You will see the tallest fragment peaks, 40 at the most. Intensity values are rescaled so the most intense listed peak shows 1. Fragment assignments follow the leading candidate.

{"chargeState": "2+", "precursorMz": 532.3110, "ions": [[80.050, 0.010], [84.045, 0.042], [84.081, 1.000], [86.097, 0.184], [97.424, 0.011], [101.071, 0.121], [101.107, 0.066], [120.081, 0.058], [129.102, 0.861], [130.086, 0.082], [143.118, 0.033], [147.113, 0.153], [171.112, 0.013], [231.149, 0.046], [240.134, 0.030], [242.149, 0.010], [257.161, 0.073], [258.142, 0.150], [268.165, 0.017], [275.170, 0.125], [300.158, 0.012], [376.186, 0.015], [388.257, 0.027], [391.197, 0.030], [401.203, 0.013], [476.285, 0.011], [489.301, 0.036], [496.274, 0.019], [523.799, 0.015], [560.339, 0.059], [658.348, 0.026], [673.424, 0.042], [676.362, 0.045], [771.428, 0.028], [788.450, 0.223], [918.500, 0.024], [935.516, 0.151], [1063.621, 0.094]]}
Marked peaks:
147.11	y1
275.17	y2
388.26	y3
489.30	y4
560.34	y5
673.42	y6
788.45	y7
935.52	y8
391.20	b3
676.36	b6
129.10	y1-H2O
130.09	y1-NH3
257.16	y2-H2O
258.14	y2-NH3
918.50	y8-NH3
658.35	b6-H2O
101.11	a1
523.80	precursor-NH3^2+
376.19	int(FDI)
401.20	int(DIAT)
84.05	immonium Q-NH3
84.08	immonium K-NH3
86.10	immonium L/I
101.07	immonium Q
120.08	immonium F
First choice: KFDIATLQK
Confidence: confident, 99%
Mods: none
Monoisotopic mass: 1062.6073 Da
Error: +0.1 ppm
Protein's organism: Nitrososphaera viennensis
Residues the ladder does not order: none

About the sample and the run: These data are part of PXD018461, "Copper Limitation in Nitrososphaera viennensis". The sample was prepared from Nitrososphaera viennensis EN76. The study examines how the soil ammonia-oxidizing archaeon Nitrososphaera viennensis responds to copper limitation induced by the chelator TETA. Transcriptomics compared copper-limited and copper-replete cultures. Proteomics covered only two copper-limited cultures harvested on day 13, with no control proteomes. Sample conditions: strain: EN76; material: cells; treatment: copper limitation (TETA chelator); time: 13 days; extract: TRIzol protein extract. The proteins had been digested by trypsin. Acquisition instrument: Q Exactive Plus. The software merged each recognised isotope cluster into one peak at charge 1.